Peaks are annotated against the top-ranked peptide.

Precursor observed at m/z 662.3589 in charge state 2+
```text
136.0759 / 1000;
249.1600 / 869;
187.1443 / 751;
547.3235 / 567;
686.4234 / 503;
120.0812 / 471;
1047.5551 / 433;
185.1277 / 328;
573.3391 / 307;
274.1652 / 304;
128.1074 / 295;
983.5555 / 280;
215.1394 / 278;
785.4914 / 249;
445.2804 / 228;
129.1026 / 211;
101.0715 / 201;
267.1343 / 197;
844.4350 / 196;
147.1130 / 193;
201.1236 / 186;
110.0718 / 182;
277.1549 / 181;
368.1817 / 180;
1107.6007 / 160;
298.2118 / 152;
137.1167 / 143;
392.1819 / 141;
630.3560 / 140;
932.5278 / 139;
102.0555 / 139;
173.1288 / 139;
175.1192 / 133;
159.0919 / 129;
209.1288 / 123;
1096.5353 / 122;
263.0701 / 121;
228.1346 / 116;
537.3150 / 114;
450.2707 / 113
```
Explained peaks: 185.1277 [y1 +R[Label:13C(6)15N(4)]], 298.2118 [y2 +L], 445.2804 [y3 +F], 573.3391 [y4 +Q], 686.4234 [y5 +L], 785.4914 [y6 +V], 932.5278 [y7 +M[Oxidation]], 1047.5551 [y8 +D], 277.1549 [b2 +LY], 392.1819 [b3 +D], 983.5555 [y8-CH4SO], 249.1600 [a2], 630.3560 [parent-CH4SO²⁺], 263.0701 [int(DM[Oxidation])], 101.0715 [imm(Q)], 120.0812 [imm(F)], 136.0759 [imm(Y)]
Interpretation: LYDM[Oxidation]VLQFLR[Label:13C(6)15N(4)]
Probability: 99%
Also possible: n/a
Elemental formula: C55[13C]6H96N10[15N]4O16S; Precursor mass error: +7.6 ppm; Matched intensity: 54%; Protein's organism: Drosophila melanogaster; Order not fixed by the main ion series: L1-Y2

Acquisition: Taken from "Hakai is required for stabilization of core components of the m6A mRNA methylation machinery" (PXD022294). Organism: Drosophila melanogaster. Recorded for this sample: strain: S2R+; material: cells; silac mix: Hakai knockdown (heavy) vs lacZ control knockdown (light), forward. The digesting enzyme was trypsin. Peptides were fragmented with HCD and the spectra were recorded on Q Exactive Plus.